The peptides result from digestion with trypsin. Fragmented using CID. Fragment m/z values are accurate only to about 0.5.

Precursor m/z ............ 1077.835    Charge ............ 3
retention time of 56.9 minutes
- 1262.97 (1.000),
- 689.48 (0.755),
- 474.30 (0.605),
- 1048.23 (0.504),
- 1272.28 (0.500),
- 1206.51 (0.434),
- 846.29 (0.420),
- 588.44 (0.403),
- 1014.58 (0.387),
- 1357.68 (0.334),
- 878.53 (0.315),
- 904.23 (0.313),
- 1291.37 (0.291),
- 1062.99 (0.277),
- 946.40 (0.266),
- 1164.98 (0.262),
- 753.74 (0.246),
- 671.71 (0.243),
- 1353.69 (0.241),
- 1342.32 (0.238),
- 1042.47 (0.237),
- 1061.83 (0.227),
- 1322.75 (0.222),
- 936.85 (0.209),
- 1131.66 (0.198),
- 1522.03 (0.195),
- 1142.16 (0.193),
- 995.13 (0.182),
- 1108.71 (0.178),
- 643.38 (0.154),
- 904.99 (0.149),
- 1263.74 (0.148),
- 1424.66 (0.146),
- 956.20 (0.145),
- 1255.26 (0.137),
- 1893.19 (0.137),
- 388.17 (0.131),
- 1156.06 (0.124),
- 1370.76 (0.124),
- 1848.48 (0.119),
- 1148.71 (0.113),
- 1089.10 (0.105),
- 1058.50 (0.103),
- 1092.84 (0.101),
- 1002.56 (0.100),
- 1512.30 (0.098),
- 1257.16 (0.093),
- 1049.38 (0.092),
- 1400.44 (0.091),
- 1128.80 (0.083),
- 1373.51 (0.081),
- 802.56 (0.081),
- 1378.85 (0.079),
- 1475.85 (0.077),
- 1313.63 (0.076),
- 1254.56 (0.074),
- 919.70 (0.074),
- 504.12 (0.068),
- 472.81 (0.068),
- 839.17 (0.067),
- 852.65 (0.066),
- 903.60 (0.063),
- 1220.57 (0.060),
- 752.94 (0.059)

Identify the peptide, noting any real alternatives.
ATTASSSTNESAGTSASTDYPIEVTITNPSDR, very strong

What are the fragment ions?
474.30 y4, 588.44 y5, 671.71 y12 2+, 689.48 y6, 752.94 y13 2+, 802.56 y7, 903.60 y8, 904.23 y16 2+, 1002.56 y9, 1062.99 y20 2+, 1089.10 y21-H2O 2+, 1108.71 b12, 1131.66 y10, 1156.06 b24-H2O 2+, 1164.98 b24 2+, 1206.51 y23 2+ or b25-H2O 2+, 1262.97 y24 2+, 1272.28 b26 2+, 1322.75 b27 2+, 1353.69 b15, 1370.76 b28-H2O 2+, 1424.66 b16